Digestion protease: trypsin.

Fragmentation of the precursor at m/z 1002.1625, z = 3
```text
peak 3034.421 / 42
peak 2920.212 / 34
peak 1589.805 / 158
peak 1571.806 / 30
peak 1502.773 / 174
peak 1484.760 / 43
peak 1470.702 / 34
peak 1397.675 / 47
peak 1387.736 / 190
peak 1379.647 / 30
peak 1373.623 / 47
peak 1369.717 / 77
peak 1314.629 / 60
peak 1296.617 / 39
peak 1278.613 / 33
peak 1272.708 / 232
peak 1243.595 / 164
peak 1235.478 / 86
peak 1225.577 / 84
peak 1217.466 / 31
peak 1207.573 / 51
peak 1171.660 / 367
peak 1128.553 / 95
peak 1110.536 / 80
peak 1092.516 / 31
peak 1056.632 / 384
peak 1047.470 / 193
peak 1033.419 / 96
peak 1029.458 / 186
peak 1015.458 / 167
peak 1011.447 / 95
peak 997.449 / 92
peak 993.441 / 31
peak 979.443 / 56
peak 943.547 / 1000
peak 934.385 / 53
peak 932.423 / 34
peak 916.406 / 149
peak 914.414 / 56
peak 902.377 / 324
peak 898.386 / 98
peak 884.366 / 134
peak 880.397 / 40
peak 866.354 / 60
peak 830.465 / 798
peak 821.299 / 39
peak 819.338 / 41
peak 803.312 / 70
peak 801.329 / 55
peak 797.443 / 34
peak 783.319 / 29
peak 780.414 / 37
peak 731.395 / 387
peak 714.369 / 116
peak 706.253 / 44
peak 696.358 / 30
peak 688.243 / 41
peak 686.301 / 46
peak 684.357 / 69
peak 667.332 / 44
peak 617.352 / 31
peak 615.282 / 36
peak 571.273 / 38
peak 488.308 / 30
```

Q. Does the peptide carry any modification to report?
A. Yes. Reportable: deamidation on N3.

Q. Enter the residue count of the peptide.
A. 28 amino acid residues.

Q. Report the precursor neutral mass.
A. 3003.466 Da, obtained as 3 × (m/z − 1.00728).

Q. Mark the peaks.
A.
488.308	y(4)
617.352	y(5) +E
731.395	y(6) +N
830.465	y(7) +V
943.547	y(8) +I
1056.632	y(9) +I
1171.660	y(10) +D
1272.708	y(11) +T
1387.736	y(12) +D
1502.773	y(13) +D
1589.805	y(14) +S
714.369	b(7)
1047.470	b(10) +SDM
1243.595	b(12) +PV
1314.629	b(13) +A
1369.717	y(12)-H2O
1484.760	y(13)-H2O
696.358	b(7)-H2O
1029.458	b(10)-H2O
1225.577	b(12)-H2O
1296.617	b(13)-H2O
1397.675	b(14)-H2O
571.273	int. PVATSD

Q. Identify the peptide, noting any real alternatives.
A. ILN(+0.98)GESVSDMPVATSDDTDIIVNEDILK
Posterior probability: 85%
Not ruled out: none

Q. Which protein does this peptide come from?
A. ABC-type transport system, sugar-family extracellular solute-binding protein (CD630_08730, Q18A65), residues 293 to 320.

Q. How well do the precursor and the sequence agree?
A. Using the theoretical m/z of 1002.1567, one obtains an error of +5.8 ppm.

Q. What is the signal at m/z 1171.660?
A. The annotation at m/z 1171.660 is y(10), which stands for the last 10 residues (DIIVNEDILK), charge 1+.

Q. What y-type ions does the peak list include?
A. y4, y5, y6, y7, y8, y9, y10, y11, y12, y13 and y14.